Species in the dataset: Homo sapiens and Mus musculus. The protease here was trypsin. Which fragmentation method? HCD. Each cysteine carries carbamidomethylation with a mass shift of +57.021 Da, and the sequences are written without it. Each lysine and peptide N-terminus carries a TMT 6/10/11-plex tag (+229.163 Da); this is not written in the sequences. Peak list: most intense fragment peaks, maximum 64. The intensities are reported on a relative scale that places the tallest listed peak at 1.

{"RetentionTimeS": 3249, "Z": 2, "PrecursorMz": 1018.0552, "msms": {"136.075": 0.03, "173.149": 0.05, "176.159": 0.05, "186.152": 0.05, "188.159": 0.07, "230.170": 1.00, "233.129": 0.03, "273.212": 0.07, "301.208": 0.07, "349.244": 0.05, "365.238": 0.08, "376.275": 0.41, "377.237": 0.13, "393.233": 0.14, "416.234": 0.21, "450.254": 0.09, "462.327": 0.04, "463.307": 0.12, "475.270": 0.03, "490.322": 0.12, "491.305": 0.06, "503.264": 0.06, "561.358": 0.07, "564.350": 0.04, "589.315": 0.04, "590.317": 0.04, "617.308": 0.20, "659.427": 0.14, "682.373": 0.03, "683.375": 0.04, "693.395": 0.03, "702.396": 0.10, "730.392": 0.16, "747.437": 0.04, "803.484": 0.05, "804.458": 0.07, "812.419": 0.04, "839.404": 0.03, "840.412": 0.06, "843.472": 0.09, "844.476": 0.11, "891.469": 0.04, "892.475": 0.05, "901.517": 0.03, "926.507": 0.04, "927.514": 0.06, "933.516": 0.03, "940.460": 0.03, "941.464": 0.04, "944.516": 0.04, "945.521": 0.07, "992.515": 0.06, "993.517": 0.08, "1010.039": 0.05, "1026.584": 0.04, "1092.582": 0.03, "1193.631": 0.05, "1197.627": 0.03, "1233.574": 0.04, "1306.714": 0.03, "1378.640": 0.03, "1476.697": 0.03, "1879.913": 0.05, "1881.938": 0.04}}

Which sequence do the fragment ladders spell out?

The precursor has m/z 1018.0552 and charge 2+, which gives a neutral mass of 2034.096 Da.

The y ladder begins at 19.018 (water plus a proton) and is read from the C-terminus:
y1 376.275: +357.257 = K(+229.16)
y2 491.305: +115.030 = D
y? 891.469: +400.164 = unidentified residues
y? 992.515: +101.046 = T
Whole peptide (MH+) minus the last y ion: 1042.59 = unidentified residues

b series, N-terminal residue first, counted from a proton (1.007):
b1 301.208: +300.201 = A with the terminal +229.16
b2 416.234: +115.026 = D
b3 503.264: +87.030 = S
b4 617.308: +114.044 = N
b5 730.392: +113.084 = L/I
b6 843.472: +113.080 = L/I
b7 944.516: +101.044 = T

Given the precursor mass, the b ion at 944.516 and the y ion at 992.515 break bonds that are 99.08 apart: V

Together the steps give ADSNLLTVT[400.164 Da]DK, with each open stretch written as its mass. L = Leu or Ile.

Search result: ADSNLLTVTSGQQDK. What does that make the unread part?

400.164 = SGQQ (calculated 400.171)
Peptide mass: 2034.100 Da (calculated).

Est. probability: 99%
Peak identities: {"230.170": "tag ion", "273.212": "a1", "301.208": "b1", "376.275": "y1", "416.234": "b2", "475.270": "a3", "491.305": "y2", "503.264": "b3", "589.315": "a4", "617.308": "b4", "702.396": "a5", "730.392": "b5", "843.472": "b6", "891.469": "y6", "892.475": "y6 isotope", "926.507": "b7-H2O", "944.516": "b7", "992.515": "y7"}